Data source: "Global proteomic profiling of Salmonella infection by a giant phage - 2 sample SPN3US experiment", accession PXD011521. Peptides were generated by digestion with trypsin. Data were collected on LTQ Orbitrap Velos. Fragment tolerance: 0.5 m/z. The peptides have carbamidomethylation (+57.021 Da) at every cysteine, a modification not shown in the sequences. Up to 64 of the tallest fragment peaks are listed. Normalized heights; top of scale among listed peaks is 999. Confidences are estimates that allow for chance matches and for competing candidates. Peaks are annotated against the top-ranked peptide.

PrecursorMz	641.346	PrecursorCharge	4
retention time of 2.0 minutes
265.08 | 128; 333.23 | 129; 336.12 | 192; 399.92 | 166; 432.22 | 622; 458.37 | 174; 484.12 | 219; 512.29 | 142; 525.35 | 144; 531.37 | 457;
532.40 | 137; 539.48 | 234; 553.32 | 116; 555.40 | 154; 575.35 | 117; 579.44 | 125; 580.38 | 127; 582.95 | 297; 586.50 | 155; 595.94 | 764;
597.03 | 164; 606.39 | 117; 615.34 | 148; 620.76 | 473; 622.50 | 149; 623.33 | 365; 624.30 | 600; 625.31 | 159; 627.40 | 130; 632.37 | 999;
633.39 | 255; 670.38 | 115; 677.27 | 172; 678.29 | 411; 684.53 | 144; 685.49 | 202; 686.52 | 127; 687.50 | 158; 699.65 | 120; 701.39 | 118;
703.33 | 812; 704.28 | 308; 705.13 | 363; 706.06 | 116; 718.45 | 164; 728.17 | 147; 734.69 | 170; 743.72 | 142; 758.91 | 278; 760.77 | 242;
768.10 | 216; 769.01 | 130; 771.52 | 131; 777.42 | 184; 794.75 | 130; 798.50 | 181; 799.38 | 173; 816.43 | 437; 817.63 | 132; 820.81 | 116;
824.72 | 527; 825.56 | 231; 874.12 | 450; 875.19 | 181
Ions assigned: 333.23 y3; 432.22 y4; 531.37 y5; 632.37 y6; 703.33 y7; 816.43 y8; 743.72 y15^2+; 265.08 b2; 595.94 b10^2+; 624.30 b11^2+; 718.45 b13^2+; 768.10 b14^2+; 824.72 b15^2+; 874.12 b16^2+; 336.12 a3; 532.40 y5 13C; 633.39 y6 13C; 704.28 y7 13C
Rank 1: TM[Dioxidation]VDDLKNQLGSTVIVLATVVEGK
How sure: fairly confident
Could also be: nothing close
Modified residues: dioxidation on M2 | Formula: C110H192N28O39S | Theoretical neutral mass: 2561.3622 Da | Intensity explained: 47% | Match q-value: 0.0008 | Precursor neutral mass: 2561.355 Da | Residues the ladder does not order: T1-M2, V3-Q9, S12-T13, E22-K24